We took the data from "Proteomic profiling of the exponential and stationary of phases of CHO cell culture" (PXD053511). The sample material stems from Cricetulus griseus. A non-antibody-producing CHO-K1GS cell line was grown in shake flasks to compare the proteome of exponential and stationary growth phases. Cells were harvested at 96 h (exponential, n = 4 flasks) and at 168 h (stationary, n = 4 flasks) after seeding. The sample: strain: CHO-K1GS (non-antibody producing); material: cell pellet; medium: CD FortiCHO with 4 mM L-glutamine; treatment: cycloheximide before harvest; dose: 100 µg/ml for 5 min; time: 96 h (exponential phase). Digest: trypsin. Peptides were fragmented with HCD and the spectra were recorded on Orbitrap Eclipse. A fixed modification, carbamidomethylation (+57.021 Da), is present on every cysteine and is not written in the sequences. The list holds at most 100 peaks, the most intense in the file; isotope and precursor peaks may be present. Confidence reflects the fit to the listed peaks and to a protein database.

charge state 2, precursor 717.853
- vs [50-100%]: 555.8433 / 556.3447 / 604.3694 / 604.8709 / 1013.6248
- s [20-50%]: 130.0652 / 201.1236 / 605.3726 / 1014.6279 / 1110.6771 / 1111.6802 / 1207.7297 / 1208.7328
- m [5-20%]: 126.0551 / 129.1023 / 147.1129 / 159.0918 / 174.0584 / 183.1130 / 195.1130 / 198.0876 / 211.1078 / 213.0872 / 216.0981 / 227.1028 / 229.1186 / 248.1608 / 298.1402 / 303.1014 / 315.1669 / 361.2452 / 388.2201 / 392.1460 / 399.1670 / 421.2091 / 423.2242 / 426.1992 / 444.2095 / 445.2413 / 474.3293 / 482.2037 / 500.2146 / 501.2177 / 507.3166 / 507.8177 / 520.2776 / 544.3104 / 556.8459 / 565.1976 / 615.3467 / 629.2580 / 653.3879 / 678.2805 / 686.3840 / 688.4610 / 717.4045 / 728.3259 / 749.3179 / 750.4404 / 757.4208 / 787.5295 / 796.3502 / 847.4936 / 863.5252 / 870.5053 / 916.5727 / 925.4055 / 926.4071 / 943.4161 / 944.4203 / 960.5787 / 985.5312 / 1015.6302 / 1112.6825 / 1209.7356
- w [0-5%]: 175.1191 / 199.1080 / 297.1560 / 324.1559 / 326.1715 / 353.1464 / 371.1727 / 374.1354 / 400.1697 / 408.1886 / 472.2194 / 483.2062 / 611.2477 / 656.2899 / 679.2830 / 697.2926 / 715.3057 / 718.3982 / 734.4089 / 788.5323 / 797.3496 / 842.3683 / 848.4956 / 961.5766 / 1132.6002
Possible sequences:
#1 (ac)-MEFDLAAAVGPGSK (90%)
Molecular formula: C63H99N15O21S | Calculated mass: 1433.6861 Da | Bond coverage: 11 of 13 | Protein match: Immortalization up-regulated protein-like (LOC113837215, A0A8C2QHI2) | Protein positions: 1-14 | Neutral mass: 1433.691 Da | Order taken from the database: P11-S13
Annotated peaks: y(1) 147.1129, y(4) 388.2201, y(5) 445.2413, y(6) 544.3104, y(7) 615.3467, y(8) 686.3840, y(9) 757.4208, y(10) 870.5053, y(11) 985.5312, y(12) 1132.6002, b(1) 174.0584, b(2) 303.1014, b(4) 565.1976, b(5) 678.2805, b(6) 749.3179, y(1)-H2O 129.1023, b(5)+i 679.2830
Probably mixed in: EVSQPDWTPPPEVTLLLTK, 3+, precursor 717.39. Ions: b(2) 229.1186, y(2) 248.1608, y(3) 361.2452, b(4) 444.2095, y(4) 474.3293, b(6) 656.2899, y(6) 688.4610, y(7) 787.5295, b(7) 842.3683, y(8) 916.5727, b(8) 943.4161, y(9) 1013.6248, y(10) 1110.6771, y(11) 1207.7297